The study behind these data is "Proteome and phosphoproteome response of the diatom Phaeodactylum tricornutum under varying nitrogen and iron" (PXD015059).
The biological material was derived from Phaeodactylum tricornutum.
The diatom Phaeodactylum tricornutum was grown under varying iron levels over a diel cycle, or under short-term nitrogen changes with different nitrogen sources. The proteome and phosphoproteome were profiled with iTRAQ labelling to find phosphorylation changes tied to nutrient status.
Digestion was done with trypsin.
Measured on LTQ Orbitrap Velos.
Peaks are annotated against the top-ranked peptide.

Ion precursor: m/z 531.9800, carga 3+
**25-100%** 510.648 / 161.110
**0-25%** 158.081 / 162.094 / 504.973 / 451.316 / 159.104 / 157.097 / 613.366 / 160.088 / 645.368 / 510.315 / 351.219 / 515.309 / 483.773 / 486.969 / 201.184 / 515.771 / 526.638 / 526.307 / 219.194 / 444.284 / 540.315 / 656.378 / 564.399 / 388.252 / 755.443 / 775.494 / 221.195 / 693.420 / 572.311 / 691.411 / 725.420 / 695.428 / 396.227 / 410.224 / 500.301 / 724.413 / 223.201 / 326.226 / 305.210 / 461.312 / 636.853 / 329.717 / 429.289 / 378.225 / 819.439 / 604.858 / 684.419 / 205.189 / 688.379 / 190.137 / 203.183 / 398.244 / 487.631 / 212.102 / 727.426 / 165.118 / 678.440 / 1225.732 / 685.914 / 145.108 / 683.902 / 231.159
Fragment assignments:
b1²⁺	231.16
tag ion	305.21
y4²⁺	388.25
b4²⁺	410.22
y1	451.32
b1	461.31
p-CH4SO³⁺	510.65
b6²⁺	515.77
p-NH3³⁺	526.31
p-NH3³⁺+i	526.64
y2	564.40
b7²⁺	572.31
y3	678.44
b4-CH4SO	755.44
y4	775.49
b4	819.44
Peptide: [+304.2054]-RPM[+15.9949]NPNLK[+304.2054], probability 90%
Modifications: an iTRAQ 8-plex tag on the N-terminus, oxidation on M3 and an iTRAQ 8-plex tag on K8; Theoretical neutral mass: 1592.9282 Da; Error: -6.3 ppm; Share of listed intensity explained: 35%; Bond coverage: 5 of 7; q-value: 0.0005; Taxon: Phaeodactylum tricornutum; Order not fixed by the main ion series: P2-N4